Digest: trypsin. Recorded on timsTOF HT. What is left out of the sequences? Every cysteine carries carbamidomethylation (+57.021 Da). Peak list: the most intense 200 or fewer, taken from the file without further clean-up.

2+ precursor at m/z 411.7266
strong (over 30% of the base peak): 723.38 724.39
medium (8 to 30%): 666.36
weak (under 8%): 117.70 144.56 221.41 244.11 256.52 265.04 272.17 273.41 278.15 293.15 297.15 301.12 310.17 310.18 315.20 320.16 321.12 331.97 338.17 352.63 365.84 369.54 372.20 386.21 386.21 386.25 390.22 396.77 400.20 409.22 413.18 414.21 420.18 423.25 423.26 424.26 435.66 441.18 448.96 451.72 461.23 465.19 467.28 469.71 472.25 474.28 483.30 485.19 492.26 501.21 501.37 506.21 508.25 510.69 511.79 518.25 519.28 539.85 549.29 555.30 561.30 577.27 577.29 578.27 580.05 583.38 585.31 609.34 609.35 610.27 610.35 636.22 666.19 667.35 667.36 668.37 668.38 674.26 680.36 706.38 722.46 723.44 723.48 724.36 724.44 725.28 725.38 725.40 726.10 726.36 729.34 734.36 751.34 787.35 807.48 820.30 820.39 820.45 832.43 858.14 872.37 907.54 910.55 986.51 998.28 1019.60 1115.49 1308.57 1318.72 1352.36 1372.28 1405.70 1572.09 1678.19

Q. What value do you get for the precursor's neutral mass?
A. 821.439 Da, from (m/z − 1.00728) × 2.

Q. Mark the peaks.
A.
310.18,y2
423.26,y3
609.34,y4
666.36,y5
723.38,y6
400.20,b4
293.15,y2-NH3
414.21,GGWL internal
424.26,y3 M+1
667.36,y5 M+1
668.37,y5 M+2

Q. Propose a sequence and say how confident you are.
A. VGGWLYK [almost certain]